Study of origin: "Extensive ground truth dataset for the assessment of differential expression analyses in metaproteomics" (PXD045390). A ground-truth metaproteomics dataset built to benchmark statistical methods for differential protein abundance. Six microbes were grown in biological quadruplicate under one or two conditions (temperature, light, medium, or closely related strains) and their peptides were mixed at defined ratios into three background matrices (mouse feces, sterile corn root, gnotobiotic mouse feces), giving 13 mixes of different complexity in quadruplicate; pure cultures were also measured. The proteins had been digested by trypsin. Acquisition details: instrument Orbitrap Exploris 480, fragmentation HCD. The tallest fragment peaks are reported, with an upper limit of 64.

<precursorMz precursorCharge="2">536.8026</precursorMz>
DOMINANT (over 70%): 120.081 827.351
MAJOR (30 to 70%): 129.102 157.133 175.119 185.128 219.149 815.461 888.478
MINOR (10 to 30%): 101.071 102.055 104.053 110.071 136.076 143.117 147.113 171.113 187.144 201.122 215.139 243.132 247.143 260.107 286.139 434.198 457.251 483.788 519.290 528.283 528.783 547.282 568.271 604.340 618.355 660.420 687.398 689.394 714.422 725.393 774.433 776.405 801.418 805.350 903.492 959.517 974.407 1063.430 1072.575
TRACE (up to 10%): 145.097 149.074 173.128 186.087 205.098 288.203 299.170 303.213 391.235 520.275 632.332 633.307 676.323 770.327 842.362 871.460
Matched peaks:
m/z 101.071: immonium Q
m/z 102.055: immonium E
m/z 129.102: y1-18
m/z 147.113: y1
m/z 157.133: a2
m/z 185.128: b2
m/z 299.170: b3
m/z 687.398: y6
m/z 774.433: y7
m/z 888.478: y8
m/z 959.517: y9
Putative IDs:
* LANSGQIELK [0.99]
Precursor mass error: -1.7 ppm
Neutral mass: 1071.591 Da